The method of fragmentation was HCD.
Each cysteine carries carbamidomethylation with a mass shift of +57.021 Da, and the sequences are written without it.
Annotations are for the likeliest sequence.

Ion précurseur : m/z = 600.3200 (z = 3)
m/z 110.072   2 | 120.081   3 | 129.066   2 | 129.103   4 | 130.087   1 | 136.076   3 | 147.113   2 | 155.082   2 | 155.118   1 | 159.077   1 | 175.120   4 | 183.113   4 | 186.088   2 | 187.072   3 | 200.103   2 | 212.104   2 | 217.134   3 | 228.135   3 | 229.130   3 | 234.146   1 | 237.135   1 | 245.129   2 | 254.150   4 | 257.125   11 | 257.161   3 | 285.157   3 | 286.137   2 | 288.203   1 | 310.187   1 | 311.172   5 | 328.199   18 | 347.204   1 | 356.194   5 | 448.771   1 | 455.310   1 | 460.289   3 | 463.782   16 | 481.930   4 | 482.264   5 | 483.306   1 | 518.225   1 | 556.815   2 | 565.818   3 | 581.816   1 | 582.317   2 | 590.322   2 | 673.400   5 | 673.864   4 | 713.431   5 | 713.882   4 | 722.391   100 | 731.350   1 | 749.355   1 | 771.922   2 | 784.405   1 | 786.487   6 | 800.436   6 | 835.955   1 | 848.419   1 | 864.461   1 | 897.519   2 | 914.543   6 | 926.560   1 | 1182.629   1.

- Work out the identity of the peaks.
  175.12 (y1 +R), 288.20 (y2 +I), 713.43 (y7), 926.56 (y9 +GR), 463.78 (y9²⁺), 556.82 (y11²⁺ +AN(deam)), 673.86 (y13²⁺ +FS), 722.39 (y14²⁺ +P), 771.92 (y15²⁺ +V), 800.44 (y16²⁺ +G), 835.96 (y17²⁺ +A), 864.46 (y18²⁺ +G), 129.07 (b2 +AG), 200.10 (b3 +A), 257.13 (b4 +G), 356.19 (b5 +V), 328.20 (y3-NH3), 1182.63 (y12-NH3), 713.88 (y14-NH3²⁺), 229.13 (a4), 159.08 (int(SA)), 186.09 (int(GAG)), 187.07 (int(AN(deam))), 217.13 (int(PF-CO)), 228.14 (int(AGV)), 245.13 (int(PF)), 254.15 (int(GVP)), 285.16 (int(GAGV)), 518.23 (int(PFSAN(deam))), 120.08 (imm(F))

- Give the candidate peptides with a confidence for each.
  AGAGVPFSAN(deam)GRPLASGIR
Estimated probability: 90%
Also possible: none

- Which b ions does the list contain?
  b2, b3, b4 and b5.

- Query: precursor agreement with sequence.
  Calculated m/z 600.3235 implies an error of -5.8 ppm.